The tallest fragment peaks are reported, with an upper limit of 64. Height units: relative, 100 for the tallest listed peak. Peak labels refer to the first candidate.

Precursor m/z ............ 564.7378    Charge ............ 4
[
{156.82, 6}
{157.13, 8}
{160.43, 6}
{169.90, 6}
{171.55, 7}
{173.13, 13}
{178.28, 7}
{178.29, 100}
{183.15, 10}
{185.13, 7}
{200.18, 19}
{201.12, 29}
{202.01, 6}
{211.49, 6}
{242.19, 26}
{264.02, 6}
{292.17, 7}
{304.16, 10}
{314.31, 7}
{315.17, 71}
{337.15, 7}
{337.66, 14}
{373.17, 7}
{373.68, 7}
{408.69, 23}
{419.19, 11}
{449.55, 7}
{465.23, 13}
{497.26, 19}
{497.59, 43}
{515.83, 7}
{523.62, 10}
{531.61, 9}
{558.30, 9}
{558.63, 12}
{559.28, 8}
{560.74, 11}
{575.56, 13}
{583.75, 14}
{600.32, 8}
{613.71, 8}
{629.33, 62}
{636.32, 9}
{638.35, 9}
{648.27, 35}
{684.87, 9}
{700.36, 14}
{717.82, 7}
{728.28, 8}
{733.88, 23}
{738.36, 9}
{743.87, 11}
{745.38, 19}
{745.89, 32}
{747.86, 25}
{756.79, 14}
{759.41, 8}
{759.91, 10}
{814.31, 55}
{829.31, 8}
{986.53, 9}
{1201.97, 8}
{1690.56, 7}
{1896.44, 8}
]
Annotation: y2 +ER at 304.16 | y3 +D at 419.19 | y5 +PI at 629.33 | y5++ at 315.17 | b10++ at 583.75 | b11++ +E at 648.27 | b12++ +C(+57.02) at 728.28 | b13++ +G at 756.79 | b14++ +D at 814.31 | b15+++ +P at 575.56
Best hit: HQAISATHC(+57.02)C(+57.02)EC(+57.02)GDPIDER, probability 90%
Modified residues: carbamidomethylation on C9, carbamidomethylation on C10 and carbamidomethylation on C12 | Formula: C88H138N30O34S3 | Error: +3.0 ppm | Matched intensity: 29% | Bond coverage: 8 of 18 | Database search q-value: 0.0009 | Measured neutral mass: 2254.922 Da | Peptide ends: one end was not made by the enzyme | Residues whose order the peaks leave open: H1-C10, E18-R19

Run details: organism=Escherichia coli. Recorded for this sample: fraction: peptide SEC fraction 10. Peptides were generated by digestion with trypsin. Mass spectrometer Orbitrap Fusion Lumos, fragmentation HCD.